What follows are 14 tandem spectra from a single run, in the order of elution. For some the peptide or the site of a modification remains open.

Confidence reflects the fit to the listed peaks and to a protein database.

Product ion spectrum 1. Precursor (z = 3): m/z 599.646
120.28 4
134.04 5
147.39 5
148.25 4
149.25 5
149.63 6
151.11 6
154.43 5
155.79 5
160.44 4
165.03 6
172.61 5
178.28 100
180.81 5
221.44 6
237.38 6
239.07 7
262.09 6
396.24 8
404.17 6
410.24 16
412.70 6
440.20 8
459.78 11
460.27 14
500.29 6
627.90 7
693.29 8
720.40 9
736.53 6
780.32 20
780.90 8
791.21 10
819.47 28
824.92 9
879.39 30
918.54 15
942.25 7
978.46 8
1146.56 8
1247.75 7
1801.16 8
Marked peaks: 693.29: y5; 780.32: y6 +S; 879.39: y7 +V; 440.20: y7++; 978.46: y8 +V; 720.40: b7; 819.47: b8 +V; 410.24: b8++; 918.54: b9 +V; 459.78: b9++
Assignment: LTHLPTGVVVSC[+71.0371]QDEK
Confidence: fairly confident, 90%
Protein: Peptide chain release factor 1 (prfA, P45872) | Taxon: Bacillus subtilis | Precursor neutral mass: 1795.916 Da

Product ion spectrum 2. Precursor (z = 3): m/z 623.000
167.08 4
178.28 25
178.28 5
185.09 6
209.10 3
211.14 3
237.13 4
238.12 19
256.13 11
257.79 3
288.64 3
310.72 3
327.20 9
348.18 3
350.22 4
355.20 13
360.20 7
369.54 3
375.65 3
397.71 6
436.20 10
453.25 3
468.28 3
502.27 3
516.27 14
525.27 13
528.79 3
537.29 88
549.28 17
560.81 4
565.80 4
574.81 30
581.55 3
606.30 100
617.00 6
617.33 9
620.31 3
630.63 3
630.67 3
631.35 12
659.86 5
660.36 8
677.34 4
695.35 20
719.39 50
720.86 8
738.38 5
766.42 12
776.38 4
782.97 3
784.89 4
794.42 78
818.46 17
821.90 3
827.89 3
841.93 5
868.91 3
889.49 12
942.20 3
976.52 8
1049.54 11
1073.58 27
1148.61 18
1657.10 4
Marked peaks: 436.20: y3 +C[+71.0371]SR; 549.28: y4 +I; 606.30: y5 +G; 719.39: y6 +I; 360.20: y6++; 818.46: y7 +V; 889.49: y8 +A; 976.52: y9 +S; 1073.58: y10 +P; 537.29: y10++; 237.13: b2 +VH; 350.22: b3 +I; 695.35: b7; 348.18: b7++; 794.42: b8 +V; 397.71: b8++; 1049.54: b11 +PSA; 525.27: b11++; 1148.61: b12 +V; 574.81: b12++; 631.35: b13++ +I; 659.86: b14++ +G; 620.31: b6-H2O; 677.34: b7-H2O; 516.27: b11-H2O++; 565.80: b12-H2O++; 766.42: a8; 617.00: precursor-H2O+++; 617.33: precursor-NH3+++; 167.08: int(PS-H2O); 185.09: int(PS); 238.12: int(PSA-H2O); 256.13: int(PSA); 355.20: int(VPSA); 468.28: int(PSAVI); 660.36: b14++ isotope
Assignment: VHISNSGVPSAVIGIC[+71.0371]SR
Confidence: fairly confident, 90%
Protein: Putative aminopeptidase YtoP (ytoP, O34924) | Taxon: Bacillus subtilis | Precursor neutral mass: 1865.978 Da

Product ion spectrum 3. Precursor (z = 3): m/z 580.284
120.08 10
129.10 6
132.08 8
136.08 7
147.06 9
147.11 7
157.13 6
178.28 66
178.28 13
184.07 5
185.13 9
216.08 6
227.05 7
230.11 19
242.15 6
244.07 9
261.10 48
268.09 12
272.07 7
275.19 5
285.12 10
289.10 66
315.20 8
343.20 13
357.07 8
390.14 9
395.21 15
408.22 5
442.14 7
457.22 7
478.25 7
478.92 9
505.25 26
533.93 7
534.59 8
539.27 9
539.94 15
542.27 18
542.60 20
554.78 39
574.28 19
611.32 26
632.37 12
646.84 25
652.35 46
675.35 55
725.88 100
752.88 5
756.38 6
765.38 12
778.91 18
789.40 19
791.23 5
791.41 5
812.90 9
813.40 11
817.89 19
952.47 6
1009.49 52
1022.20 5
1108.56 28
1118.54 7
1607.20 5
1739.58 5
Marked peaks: 147.11: y1 +K; 408.22: y4 +GGF; 652.35: y6 +PF; 789.40: y7 +H; 395.21: y7++; 952.47: y8 +Y; 1009.49: y9 +G; 505.25: y9++; 1108.56: y10 +V; 554.78: y10++; 611.32: y11++ +I; 646.84: y12++ +A; 675.35: y13++ +G; 725.88: y14++ +T; 812.90: y15++ +C[+71.0371]; 542.27: y15+++; 289.10: b2 +NC[+71.0371]; 390.14: b3 +T; 129.10: y1-H2O; 272.07: b2-NH3; 261.10: a2; 574.28: precursor-H2O+++; 157.13: int(AI-CO); 185.13: int(AI); 230.11: int(TGA); 242.15: int(GAI); 343.20: int(TGAI); 457.22: int(VGYH); 120.08: Imm-F; 136.08: Imm-Y; 542.60: y15+++ isotope; 813.40: y15++ isotope
Assignment: NC[+71.0371]TGAIVGYHPFGGFK
Confidence: fairly confident, 90%
Protein: 1-pyrroline-5-carboxylate dehydrogenase 2 (putC, P94391) | Taxon: Bacillus subtilis | Precursor neutral mass: 1737.830 Da

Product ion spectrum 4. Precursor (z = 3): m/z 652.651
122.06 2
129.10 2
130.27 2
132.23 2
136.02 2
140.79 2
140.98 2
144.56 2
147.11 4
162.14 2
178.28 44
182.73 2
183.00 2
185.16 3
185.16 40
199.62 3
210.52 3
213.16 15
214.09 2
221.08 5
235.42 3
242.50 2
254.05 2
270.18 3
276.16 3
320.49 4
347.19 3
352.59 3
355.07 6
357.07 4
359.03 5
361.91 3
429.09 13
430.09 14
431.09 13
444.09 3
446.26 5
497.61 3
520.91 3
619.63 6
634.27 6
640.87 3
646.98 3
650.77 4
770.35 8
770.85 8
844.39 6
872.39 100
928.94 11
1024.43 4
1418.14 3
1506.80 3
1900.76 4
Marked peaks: 147.11: y1 +K; 276.16: y2 +E; 347.19: y3 +A; 446.26: y4 +V; 770.35: y12++; 872.39: y14++ +GF; 928.94: y15++ +I; 619.63: y15+++; 213.16: b2 +VI; 270.18: b3 +G; 129.10: y1-H2O; 185.16: a2; 770.85: y12++ isotope
Assignment: VIGFC[+71.0371]RPEQMYDVAEK
Confidence: fairly confident, 90%
Protein: Sulfite reductase [NADPH] hemoprotein beta-component (cysI, O32213) | Taxon: Bacillus subtilis | Precursor neutral mass: 1954.931 Da

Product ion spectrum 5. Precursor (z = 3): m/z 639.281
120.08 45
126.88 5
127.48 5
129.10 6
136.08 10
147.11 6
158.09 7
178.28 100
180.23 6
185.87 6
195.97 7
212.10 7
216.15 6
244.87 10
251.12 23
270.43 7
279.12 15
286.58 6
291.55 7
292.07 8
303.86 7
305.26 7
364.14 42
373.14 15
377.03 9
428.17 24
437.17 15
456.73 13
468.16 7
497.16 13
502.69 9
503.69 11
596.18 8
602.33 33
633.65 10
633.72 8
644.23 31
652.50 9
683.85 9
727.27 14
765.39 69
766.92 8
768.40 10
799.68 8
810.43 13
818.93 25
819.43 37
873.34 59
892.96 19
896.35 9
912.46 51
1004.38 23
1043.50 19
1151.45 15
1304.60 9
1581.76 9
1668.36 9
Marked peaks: 147.11: y1 +K; 602.33: y5; 765.39: y6 +Y; 912.46: y7 +F; 456.73: y7++; 1043.50: y8 +M; 497.16: b4; 644.23: b5 +F; 373.14: b6++ +T; 873.34: b7 +Q; 437.17: b7++; 1004.38: b8 +M; 502.69: b8++; 1151.45: b9 +F; 129.10: y1-H2O; 727.27: b6-H2O; 364.14: b6-H2O++; 428.17: b7-H2O++; 251.12: int(MF-CO); 279.12: int(MF); 120.08: Imm-F; 136.08: Imm-Y
Assignment: HEDDFTQMFYNQNVK
Confidence: confident, 99%
Mods: none | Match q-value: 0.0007 | Precursor neutral mass: 1914.821 Da

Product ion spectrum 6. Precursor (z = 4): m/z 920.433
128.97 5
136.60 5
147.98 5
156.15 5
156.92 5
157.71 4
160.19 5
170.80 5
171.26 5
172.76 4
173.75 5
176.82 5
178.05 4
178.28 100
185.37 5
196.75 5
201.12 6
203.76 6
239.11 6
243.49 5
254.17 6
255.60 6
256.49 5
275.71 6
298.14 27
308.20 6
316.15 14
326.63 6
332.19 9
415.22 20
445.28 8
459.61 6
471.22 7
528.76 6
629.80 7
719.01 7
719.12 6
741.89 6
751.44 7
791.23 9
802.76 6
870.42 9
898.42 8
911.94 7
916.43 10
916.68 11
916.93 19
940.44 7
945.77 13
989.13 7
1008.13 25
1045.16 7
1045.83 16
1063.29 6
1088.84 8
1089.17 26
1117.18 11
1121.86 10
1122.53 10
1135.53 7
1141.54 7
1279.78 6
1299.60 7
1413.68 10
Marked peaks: 332.19: y3 +GQK; 445.28: y4 +I; 629.80: y11++; 1299.60: y25++; 1045.16: y30+++; 1088.84: y31+++ +M; 1121.86: y32+++ +V; 316.15: b3 +DSL; 415.22: b4 +V; 1135.53: b33+++; 298.14: b3-H2O; 1089.17: y31+++ isotope
Assignment: DSLVMLGEHVTTDAGTGC[+71.0371]VHTAPGHGEDDFIIGQK
Confidence: tentative, 60%
Precursor neutral mass: 3677.703 Da

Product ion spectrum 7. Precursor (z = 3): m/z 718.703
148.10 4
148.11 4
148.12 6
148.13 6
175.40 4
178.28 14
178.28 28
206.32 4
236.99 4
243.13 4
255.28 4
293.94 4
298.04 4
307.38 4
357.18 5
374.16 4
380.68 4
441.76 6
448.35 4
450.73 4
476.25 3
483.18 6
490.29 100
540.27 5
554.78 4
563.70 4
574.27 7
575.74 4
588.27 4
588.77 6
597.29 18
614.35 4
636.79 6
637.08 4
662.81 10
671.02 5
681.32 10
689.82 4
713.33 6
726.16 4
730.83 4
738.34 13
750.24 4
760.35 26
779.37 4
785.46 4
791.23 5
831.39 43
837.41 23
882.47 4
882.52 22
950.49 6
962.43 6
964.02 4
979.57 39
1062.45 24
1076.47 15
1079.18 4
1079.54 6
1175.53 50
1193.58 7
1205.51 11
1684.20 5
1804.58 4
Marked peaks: 785.46: y7; 882.52: y8 +P; 441.76: y8++; 979.57: y9 +P; 490.29: y9++; 1062.45: b9; 1175.53: b10 +L; 588.27: b10++; 636.79: b11++ +P; 588.77: b10++ isotope
Assignment: VFNREDGDELPPGVNQLVR
Confidence: tentative, 60%
Precursor neutral mass: 2153.087 Da

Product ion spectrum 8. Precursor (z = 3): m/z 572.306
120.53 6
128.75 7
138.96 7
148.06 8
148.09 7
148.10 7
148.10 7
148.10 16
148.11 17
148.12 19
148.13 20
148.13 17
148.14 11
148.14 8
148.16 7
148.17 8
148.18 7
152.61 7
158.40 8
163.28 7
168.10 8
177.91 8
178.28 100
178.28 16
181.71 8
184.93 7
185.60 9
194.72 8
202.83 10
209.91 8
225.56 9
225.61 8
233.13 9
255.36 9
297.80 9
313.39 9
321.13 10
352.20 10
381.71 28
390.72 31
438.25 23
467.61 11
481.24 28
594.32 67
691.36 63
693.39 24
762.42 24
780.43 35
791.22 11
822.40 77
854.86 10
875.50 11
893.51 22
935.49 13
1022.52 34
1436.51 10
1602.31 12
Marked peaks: 691.36: y6; 822.40: y7 +M; 935.49: y8 +L; 1022.52: y9 +S; 352.20: b3 +HLT; 481.24: b4 +E; 594.32: b5 +I; 693.39: b6 +V; 780.43: b7 +S; 390.72: b7++; 893.51: b8 +L; 762.42: b7-H2O; 381.71: b7-H2O++; 875.50: b8-H2O; 438.25: b8-H2O++
Assignment: HLTEIVSLMSDQLTK
Confidence: confident, 99%
Mods: none | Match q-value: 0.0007 | Protein: Negative regulator of genetic competence ClpC/MecB (clpC, P37571) | Taxon: Bacillus subtilis | Precursor neutral mass: 1713.896 Da

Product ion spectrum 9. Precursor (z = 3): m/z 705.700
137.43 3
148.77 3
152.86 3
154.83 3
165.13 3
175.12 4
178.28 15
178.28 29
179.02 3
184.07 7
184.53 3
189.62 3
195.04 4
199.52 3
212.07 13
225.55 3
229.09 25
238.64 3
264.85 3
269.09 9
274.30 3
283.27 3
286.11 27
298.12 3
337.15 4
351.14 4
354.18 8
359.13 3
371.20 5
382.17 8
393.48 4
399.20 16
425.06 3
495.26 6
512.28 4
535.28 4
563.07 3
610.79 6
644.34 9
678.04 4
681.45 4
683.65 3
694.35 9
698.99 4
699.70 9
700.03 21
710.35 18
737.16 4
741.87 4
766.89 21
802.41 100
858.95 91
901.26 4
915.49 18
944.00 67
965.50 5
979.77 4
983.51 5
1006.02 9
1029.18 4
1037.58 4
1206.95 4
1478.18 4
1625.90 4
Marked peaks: 175.12: y1 +R; 710.35: y12++; 766.89: y13++ +L; 802.41: y14++ +A; 858.95: y15++ +I; 915.49: y16++ +L; 944.00: y17++ +G; 229.09: b2 +NN; 286.11: b3 +G; 399.20: b4 +L; 512.28: b5 +I; 212.07: b2-NH3; 269.09: b3-NH3; 382.17: b4-NH3; 495.26: b5-NH3; 371.20: a4; 699.70: precursor-H2O+++; 700.03: precursor-NH3+++
Assignment: NNGLIALSLREDDELMGVR
Confidence: fairly confident, 90%
Mods: none | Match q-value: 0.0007 | Protein: DNA gyrase subunit A (gyrA, P05653) | Taxon: Bacillus subtilis | Precursor neutral mass: 2114.078 Da

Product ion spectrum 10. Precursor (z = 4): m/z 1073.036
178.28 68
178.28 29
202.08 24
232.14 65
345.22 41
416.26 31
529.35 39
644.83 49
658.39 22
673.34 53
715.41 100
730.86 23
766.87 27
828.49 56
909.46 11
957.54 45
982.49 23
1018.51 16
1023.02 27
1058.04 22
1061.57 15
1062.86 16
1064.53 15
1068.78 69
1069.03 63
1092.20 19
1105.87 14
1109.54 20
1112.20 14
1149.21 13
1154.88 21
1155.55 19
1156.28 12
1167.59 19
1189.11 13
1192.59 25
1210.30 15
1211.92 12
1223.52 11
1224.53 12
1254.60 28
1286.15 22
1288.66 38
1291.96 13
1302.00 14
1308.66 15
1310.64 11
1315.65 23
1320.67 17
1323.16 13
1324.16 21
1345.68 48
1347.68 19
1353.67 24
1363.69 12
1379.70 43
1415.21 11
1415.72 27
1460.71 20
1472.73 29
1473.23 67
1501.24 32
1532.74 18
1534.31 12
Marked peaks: 232.14: y2 +GR; 345.22: y3 +L; 416.26: y4 +A; 529.35: y5 +L; 658.39: y6 +E; 715.41: y7 +G; 828.49: y8 +L; 957.54: y9 +E; 1288.66: y12 +PSM[+15.9949]; 644.83: y12++; 1345.68: y13 +G; 673.34: y13++; 1460.71: y14 +D; 730.86: y14++; 1286.15: y25++; 1320.67: y37+++; 202.08: b2 +SN; 1223.52: b10; 1532.74: b13 +PIV; 766.87: b13++; 1109.54: b20++; 1323.16: b24++; 1379.70: b25++ +L; 1415.21: b26++ +A; 1472.73: b27++ +D; 1501.24: b28++ +G; 1291.96: b36+++; 1315.65: b37+++ +A; 1068.78: precursor-NH3++++; 1069.03: precursor-NH3++++ isotope; 1224.53: b10 isotope; 1415.72: b26++ isotope; 1473.23: b27++ isotope
Assignment: SNQGTC[+71.0371]YNQRPIVSVGDEVVKGEILADGPSM[+15.9949]ELGELALGR
Confidence: fairly confident, 90%
Protein: DNA-directed RNA polymerase subunit beta (rpoB, P37870) | Taxon: Bacillus subtilis | Precursor neutral mass: 4288.115 Da

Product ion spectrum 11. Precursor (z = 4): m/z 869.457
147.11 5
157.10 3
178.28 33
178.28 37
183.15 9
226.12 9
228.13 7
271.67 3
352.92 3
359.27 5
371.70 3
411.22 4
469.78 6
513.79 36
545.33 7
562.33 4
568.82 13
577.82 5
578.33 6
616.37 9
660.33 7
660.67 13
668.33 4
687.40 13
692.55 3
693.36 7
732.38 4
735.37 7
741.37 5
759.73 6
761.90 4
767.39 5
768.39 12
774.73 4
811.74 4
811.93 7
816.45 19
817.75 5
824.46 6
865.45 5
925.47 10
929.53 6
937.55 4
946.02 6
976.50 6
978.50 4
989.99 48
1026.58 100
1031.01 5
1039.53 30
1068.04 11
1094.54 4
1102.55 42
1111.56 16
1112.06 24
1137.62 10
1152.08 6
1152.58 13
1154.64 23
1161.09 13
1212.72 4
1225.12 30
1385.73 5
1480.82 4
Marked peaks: 147.11: y1 +K; 359.27: y3 +VL; 545.33: y5 +GE; 616.37: y6 +A; 687.40: y7 +A; 816.45: y8 +E; 929.53: y9 +I; 1026.58: y10 +P; 513.79: y10++; 1154.64: y11 +Q; 577.82: y11++; 824.46: b8; 937.55: b9 +L; 562.33: b11++ +VS; 1385.73: b13 +MM; 761.90: b14++ +H; 925.47: b17++ +VNN; 989.99: b18++ +E; 660.33: b18+++; 1039.53: b19++ +V; 1068.04: b20++ +G; 1111.56: b21++ +S; 741.37: b21+++; 1161.09: b22++ +V; 1225.12: b23++ +Q; 1137.62: y11-NH3; 568.82: y11-H2O++; 1031.01: b19-NH3++; 1102.55: b21-H2O++; 1152.08: b22-H2O++; 1152.58: b22-NH3++; 157.10: int(VG); 226.12: int(QP); 228.13: int(VQ); 411.22: int(PIEA); 578.33: y11++ isotope; 660.67: b18+++ isotope; 1112.06: b21++ isotope
Assignment: AAIRPDTVLVSMMHVNNEVGSVQPIEAAGEVLK
Confidence: confident, 99%
Mods: none | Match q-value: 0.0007 | Protein: Putative cysteine desulfurase IscS 2 (iscS2, O34874) | Taxon: Bacillus subtilis | Precursor neutral mass: 3473.799 Da

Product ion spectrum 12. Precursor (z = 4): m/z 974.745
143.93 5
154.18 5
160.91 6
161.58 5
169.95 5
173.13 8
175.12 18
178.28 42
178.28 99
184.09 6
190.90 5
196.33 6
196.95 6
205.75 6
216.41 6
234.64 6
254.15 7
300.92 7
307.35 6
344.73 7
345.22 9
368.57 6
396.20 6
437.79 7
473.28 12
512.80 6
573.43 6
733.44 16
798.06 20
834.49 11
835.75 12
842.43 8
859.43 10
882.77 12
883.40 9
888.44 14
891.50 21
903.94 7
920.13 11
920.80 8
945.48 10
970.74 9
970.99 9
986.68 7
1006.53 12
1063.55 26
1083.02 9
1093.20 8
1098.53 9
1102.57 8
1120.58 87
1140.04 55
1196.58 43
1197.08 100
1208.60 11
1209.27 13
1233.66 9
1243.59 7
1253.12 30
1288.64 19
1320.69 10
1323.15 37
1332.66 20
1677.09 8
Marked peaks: 175.12: y1 +R; 345.22: y3 +AV; 473.28: y4 +Q; 733.44: y6 +FL; 834.49: y7 +T; 891.50: y8 +G; 1006.53: y9 +D; 1063.55: y10 +G; 1120.58: y11 +G; 1233.66: y12 +I; 1320.69: y13 +S; 1083.02: b20++; 1140.04: b21++ +N; 1196.58: b22++ +I; 798.06: b22+++; 1253.12: b23++ +I; 835.75: b23+++; 1288.64: b24++ +A; 859.43: b24+++; 888.44: b25+++ +S; 1102.57: y11-H2O; 1323.15: b25-H2O++; 173.13: a2; 1197.08: b22++ isotope
Assignment: SLTQLAEEHGFTVVNQHSDANIIASIGGDGTFLQAVR
Confidence: fairly confident, 90%
Mods: none | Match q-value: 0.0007 | Protein: NAD kinase 2 (nadK2, O34934) | Taxon: Bacillus subtilis | Precursor neutral mass: 3894.951 Da

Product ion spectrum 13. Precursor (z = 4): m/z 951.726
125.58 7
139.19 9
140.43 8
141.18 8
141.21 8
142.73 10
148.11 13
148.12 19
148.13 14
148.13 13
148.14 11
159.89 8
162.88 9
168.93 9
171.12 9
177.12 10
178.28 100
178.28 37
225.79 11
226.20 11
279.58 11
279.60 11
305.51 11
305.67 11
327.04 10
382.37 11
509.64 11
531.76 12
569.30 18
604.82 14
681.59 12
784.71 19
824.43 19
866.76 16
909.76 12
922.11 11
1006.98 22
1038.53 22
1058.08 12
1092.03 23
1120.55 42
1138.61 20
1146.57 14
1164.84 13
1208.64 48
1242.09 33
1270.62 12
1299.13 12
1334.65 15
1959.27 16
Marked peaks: 1006.98: y17++; 1092.03: y19++ +GI; 1120.55: y20++ +G; 1242.09: y22++ +DQ; 824.43: b8; 1038.53: b10 +VD; 569.30: b11++ +V; 1208.64: b12 +A; 604.82: b12++
Assignment: [-17.0265]-QMKPGSVIVDVAIDQGGIVETVDHITTHDQPTYEK
Confidence: tentative, 60%
Precursor neutral mass: 3802.875 Da

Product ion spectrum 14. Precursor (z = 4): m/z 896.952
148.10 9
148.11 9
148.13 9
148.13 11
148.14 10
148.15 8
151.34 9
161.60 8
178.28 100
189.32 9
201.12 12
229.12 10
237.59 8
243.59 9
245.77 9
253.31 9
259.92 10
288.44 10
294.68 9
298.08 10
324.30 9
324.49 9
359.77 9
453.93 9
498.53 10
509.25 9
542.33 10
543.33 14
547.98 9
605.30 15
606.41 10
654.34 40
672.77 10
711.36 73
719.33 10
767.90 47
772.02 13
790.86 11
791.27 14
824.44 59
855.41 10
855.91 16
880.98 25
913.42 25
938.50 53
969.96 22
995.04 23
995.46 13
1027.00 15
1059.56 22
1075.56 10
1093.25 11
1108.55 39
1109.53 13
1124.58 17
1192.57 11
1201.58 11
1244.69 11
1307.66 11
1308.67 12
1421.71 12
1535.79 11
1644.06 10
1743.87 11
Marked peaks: 542.33: y6; 1307.66: y12; 654.34: y12++; 1421.71: y13 +N; 711.36: y13++; 767.90: y14++ +L; 824.44: y15++ +I; 880.98: y16++ +I; 938.50: y17++ +D; 995.04: y18++ +L; 1059.56: y19++ +E; 229.12: b2 +DL; 995.46: b8; 1108.55: b9 +L; 605.30: b10++ +T; 855.41: b14++; 1192.57: b10-NH3; 201.12: a2; 855.91: b14++ isotope; 1308.67: y12 isotope
Assignment: DLC[+71.0371]LQHDVLTEEELDIILNPYEM[+15.9949]TKPGIAGK
Confidence: fairly confident, 90%
Protein: Aspartate ammonia-lyase (ansB, P26899) | Taxon: Bacillus subtilis | Precursor neutral mass: 3583.779 Da

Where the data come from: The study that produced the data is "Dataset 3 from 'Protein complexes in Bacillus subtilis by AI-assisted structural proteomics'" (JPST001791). Organism: Bacillus subtilis subsp. subtilis str. 168. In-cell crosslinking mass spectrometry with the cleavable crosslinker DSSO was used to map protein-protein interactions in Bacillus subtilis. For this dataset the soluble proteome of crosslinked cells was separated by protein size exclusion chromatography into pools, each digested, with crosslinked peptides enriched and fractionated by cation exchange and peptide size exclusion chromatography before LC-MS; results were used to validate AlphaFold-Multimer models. Sample details: strain: 168; material: cells, soluble proteome; treatment: in-cell crosslinking with DSSO; extract: crosslinked peptides enriched by cation exchange and size exclusion chromatography. The digestion used trypsin. The spectra were recorded on Orbitrap Fusion Lumos.